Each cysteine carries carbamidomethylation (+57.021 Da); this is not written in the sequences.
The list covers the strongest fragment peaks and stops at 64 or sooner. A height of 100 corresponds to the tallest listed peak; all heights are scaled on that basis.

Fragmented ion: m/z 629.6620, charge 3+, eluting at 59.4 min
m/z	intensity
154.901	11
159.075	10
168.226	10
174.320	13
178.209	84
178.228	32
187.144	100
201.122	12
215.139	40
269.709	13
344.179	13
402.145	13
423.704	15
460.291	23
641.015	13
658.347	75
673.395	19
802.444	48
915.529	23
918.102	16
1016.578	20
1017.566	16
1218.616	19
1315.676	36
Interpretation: TLEVEPSDTIENVK[GG]AK
Estimated confidence: secure, 98%
Mods: a diglycine remnant of ubiquitin on K14
Molecular formula: C80H135N21O31
Mass error: +0.5 ppm
Precursor neutral mass: 1885.964 Da
Specificity: one end was not made by the enzyme
Order taken from the database: T1-L2, V4-E5, S7-D8, N12-V13, K14-K16
Assignments:
m/z 460.29: y3
m/z 673.40: y5
m/z 802.44: y6
m/z 915.53: y7
m/z 1016.58: y8
m/z 1218.62: y10
m/z 1315.68: y11
m/z 658.35: y11²⁺
m/z 215.14: b2
m/z 344.18: b3
m/z 201.12: y2-NH3
m/z 187.14: a2

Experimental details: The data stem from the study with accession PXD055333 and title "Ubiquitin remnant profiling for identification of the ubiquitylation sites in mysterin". Sampled organism(s): Homo sapiens. Sample conditions: strain: HEK293T; material: cells; extract: K-ε-GG ubiquitin remnant peptide enrichment. For digestion, trypsin was used. Mass spectrometer Orbitrap Fusion Lumos, fragmentation HCD.